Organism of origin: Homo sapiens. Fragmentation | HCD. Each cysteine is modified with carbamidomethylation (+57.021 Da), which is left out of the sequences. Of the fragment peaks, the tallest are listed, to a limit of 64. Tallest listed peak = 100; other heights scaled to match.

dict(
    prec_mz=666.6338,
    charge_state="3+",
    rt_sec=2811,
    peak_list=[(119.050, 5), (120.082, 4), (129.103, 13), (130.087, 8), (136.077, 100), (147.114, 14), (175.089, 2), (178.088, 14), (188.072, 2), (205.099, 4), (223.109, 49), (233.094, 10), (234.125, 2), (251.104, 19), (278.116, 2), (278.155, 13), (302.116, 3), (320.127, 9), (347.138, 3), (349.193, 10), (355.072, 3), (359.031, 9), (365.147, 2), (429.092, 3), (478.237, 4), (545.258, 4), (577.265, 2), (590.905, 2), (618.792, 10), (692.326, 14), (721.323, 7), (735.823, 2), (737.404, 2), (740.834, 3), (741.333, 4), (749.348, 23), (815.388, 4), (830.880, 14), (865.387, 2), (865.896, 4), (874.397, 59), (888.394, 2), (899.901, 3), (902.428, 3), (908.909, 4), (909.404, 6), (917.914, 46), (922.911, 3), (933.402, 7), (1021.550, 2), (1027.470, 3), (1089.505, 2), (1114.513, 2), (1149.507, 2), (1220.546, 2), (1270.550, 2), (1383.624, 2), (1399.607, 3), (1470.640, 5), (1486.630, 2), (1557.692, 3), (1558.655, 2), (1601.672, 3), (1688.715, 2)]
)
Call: YSSYNFFRPDNEEAMK, probability 99%
Share of listed intensity explained: 82%
Source protein: 6-phosphofructo-2-kinase/fructose-2,6-bisphosphatase 3 (PFKFB3, Q16875)
Species: Homo sapiens
Measured neutral mass: 1996.880 Da
Fragment ions: imm(F) at 120.082, y1-H2O at 129.103, y1-NH3 at 130.087, imm(Y) at 136.077, y1 at 147.114, a2 at 223.109, b2-H2O at 233.094, b2 at 251.104, int. YN at 278.116, y2 at 278.155, b3-H2O at 320.127, int. SYN-H2O at 347.138, y3 at 349.193, int. SYN at 365.147, y4 at 478.237, y9++ at 545.258, y10++ at 618.792, y11++ at 692.326, y6 at 721.323, y12-NH3++ at 740.834, y12-NH3++ M+1 at 741.333, y12++ at 749.348, y13++ at 830.880, y14-H2O++ at 865.387, y14-H2O++ M+1 at 865.896, y14++ at 874.397, y15-H2O++ at 908.909, y15-NH3++ at 909.404, y15++ at 917.914, y8 at 933.402, y9 at 1089.505